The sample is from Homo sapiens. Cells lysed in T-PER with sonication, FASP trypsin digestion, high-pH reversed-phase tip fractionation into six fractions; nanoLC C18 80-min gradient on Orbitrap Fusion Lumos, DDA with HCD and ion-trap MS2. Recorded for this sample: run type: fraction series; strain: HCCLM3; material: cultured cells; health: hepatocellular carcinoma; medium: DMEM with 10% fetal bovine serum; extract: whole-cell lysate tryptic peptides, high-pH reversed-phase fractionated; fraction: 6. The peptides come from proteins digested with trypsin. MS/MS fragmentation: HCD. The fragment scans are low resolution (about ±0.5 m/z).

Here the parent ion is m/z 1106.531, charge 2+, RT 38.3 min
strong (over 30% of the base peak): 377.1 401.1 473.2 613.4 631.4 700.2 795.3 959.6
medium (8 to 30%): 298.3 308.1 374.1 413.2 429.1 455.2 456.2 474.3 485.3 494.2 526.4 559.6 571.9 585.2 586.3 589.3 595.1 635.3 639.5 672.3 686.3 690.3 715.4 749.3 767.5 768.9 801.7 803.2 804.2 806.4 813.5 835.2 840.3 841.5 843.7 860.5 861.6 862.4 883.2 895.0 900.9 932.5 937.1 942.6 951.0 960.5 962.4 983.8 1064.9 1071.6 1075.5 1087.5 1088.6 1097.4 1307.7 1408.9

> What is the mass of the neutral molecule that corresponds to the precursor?
Subtract 1.00728 from the m/z and multiply the result by 2: 2211.047 Da.

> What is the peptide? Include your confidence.
GSFHC(+57.02)TNTGYKPLYIPSNR
Conf.: high

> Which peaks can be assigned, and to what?
473.2 [y_4], 586.3 [y_5], 749.3 [y_6], 959.6 [y_8], 1087.5 [y_9], 1307.7 [y_11], 1408.9 [y_12], 429.1 [b_4], 589.3 [b_5], 690.3 [b_6], 804.2 [b_7], 962.4 [b_9], 455.2 [y_4-H2O], 672.3 [b_6-H2O], 401.1 [a_4], 474.3 [y_4 iso1], 960.5 [y_8 iso1]

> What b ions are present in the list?
b4, b5, b6, b7 and b9.

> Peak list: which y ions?
y4, y5, y6, y8, y9, y11 and y12.